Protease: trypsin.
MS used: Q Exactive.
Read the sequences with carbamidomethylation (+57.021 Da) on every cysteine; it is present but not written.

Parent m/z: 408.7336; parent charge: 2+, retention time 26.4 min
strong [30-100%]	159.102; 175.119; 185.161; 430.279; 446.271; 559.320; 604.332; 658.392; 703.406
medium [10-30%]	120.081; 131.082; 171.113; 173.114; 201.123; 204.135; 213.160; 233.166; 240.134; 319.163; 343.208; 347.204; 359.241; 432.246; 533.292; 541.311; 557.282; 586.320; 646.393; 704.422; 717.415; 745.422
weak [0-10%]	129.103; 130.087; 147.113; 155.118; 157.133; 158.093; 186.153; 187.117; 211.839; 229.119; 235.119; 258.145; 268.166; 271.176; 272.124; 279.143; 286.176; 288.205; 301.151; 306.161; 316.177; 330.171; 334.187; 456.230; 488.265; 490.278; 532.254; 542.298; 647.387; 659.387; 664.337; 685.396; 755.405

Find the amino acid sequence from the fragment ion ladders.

Precursor neutral mass is 815.453 Da (m/z 408.7336, charge state 2+).

The y-ion series, read from the C-terminus, with a start of 19.018 (water plus a proton):
y1 175.119: +156.101 = R
y2 288.205: +113.086 = L/I
y3 359.241: +71.036 = A
y4 430.279: +71.038 = A
y5 559.320: +129.041 = E
y6 658.392: +99.072 = V
y7 745.422: +87.030 = S
Taking the last y ion from MH+ leaves 71.04 = A

Result: ASVEAALR, 815.450 Da (calculated). Caveat: nothing in these steps tells L from I.

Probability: 99%
Identified fragments:
ion	m/z
y5	559.32
y4	430.28
y6	658.39
y1	175.12
b3-H2O	240.13
a2	131.08
y5-H2O	541.31
y7	745.42
y3	359.24
y2-NH3	271.18
b3	258.15
y1-NH3	158.09
int. EAA	272.12
y2	288.21
y5-NH3	542.30